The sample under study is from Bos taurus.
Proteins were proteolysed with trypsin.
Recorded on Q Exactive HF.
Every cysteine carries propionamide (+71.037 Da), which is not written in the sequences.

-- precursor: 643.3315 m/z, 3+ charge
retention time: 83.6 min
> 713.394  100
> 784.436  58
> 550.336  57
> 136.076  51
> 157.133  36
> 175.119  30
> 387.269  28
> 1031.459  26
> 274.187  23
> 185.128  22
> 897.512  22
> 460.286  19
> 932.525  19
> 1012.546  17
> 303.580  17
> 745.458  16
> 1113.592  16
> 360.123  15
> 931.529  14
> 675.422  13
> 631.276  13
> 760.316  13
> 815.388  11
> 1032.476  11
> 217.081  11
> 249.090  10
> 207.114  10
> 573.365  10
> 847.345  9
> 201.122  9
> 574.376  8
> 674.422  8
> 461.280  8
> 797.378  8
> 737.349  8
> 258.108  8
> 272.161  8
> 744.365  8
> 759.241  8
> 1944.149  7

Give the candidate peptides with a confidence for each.
#1 ALSPDM(+15.99)LATDLAYYLVR | secure

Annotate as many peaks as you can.
136.076 immonium Y
157.133 a2
175.119 y1
185.128 b2
201.122 int LS
217.081 int TD
272.161 b3
274.187 y2
360.123 int PDM(+15.99)
387.269 y3
550.336 y4
631.276 b6
713.394 y5
744.365 b7
784.436 y6
797.378 b8-18
815.388 b8
897.512 y7
1012.546 y8
1031.459 b10
1113.592 y9
Likely interfering peptide: TM(+15.99)VEFLEQGEATLSVVR, charge 3, m/z 642.33; its peaks: b2 249.090, y4 460.286, y6 674.422, b6 737.349, y7 745.458